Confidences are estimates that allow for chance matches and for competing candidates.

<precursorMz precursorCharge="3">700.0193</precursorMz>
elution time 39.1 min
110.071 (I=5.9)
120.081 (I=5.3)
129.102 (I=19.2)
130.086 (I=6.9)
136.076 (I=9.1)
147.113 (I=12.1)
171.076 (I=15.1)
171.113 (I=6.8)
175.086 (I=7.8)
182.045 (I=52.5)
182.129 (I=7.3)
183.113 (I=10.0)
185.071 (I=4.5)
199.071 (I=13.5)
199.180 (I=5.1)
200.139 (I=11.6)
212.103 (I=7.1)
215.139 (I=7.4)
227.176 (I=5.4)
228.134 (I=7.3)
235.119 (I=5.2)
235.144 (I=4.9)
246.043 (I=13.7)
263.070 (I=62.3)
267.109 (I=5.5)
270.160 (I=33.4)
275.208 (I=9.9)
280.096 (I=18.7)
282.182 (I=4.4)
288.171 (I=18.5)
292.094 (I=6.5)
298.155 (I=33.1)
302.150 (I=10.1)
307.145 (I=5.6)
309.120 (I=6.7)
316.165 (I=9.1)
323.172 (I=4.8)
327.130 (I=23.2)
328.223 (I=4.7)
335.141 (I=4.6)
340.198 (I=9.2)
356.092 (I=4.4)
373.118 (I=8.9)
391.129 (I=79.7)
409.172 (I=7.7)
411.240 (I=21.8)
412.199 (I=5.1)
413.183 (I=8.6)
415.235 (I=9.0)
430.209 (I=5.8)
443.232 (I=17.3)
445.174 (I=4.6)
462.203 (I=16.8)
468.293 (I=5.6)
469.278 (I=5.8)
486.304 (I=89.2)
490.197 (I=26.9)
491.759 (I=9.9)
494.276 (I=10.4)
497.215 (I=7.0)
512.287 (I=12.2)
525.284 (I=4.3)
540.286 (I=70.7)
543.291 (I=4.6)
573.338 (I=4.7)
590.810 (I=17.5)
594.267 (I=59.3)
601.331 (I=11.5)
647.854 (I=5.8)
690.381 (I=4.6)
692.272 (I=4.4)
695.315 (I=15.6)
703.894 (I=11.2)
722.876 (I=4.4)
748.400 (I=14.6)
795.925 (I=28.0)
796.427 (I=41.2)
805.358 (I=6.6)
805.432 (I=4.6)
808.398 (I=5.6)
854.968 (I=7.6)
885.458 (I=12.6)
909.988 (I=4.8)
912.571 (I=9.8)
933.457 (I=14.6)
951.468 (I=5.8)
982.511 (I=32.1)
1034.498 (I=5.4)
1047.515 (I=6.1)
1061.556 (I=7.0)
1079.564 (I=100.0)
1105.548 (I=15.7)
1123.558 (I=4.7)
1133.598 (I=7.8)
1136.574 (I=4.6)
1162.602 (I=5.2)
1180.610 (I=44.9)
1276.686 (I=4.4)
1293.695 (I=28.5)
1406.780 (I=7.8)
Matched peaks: 147.113: y(1) +K, 275.208: y(2) +K, 486.304: y(4) +PN, 601.331: y(5) +D, 748.400: y(6) +F, 885.458: y(7) +H, 443.232: y(7)++, 982.511: y(8) +P, 491.759: y(8)++, 1079.564: y(9) +P, 540.286: y(9)++, 1180.610: y(10) +T, 590.810: y(10)++, 1293.695: y(11) +I, 1406.780: y(12) +I, 703.894: y(12)++, 263.070: b(2) +DM[Oxidation], 391.129: b(3) +Q, 490.197: b(4) +V, 692.272: b(5) +W[Oxidation], 805.358: b(6) +I, 129.102: y(1)-H2O, 130.086: y(1)-NH3, 468.293: y(4)-H2O, 469.278: y(4)-NH3, 235.144: y(4)-NH3++, 1061.556: y(9)-H2O, 1162.602: y(10)-H2O, 795.925: y(13)-H2O++, 909.988: y(15)-NH3++, 199.071: b(2)-CH4SO, 327.130: b(3)-CH4SO, 373.118: b(3)-H2O, 462.203: a(4), 199.180: internal-II-CO, 200.139: internal-QV-CO, 212.103: internal-PN, 215.139: internal-IT, 227.176: internal-II, 228.134: internal-QV, 235.119: internal-PH, 288.171: internal-W[Oxidation]I-CO, 302.150: internal-VW[Oxidation], 316.165: internal-W[Oxidation]I, 328.223: internal-IIT, 340.198: internal-PNK, 415.235: internal-VW[Oxidation]I, 430.209: internal-QVW[Oxidation], 497.215: internal-PHFD, 543.291: internal-QVW[Oxidation]I, 594.267: internal-PPHFD, 110.071: imm(H), 120.081: imm(F), 796.427: y(13)-H2O++ iso1
Ranking:
#1 DM[Oxidation]QVW[Oxidation]IITPPHFDPNKK	90%
Calculated mass: 2097.0353 Da | Precursor mass error: +0.3 ppm | Intensity explained: 70% | Bonds covered: 14 of 16 | Neutral mass: 2097.036 Da | Residues whose order the peaks leave open: D1-M2, P14-N15

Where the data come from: The sample was sourced from Prevotella intermedia ATCC 25611 = DSM 20706. The sample: strain: ATCC 25611. Proteolysis: trypsin. Instrument used: Orbitrap Fusion Lumos.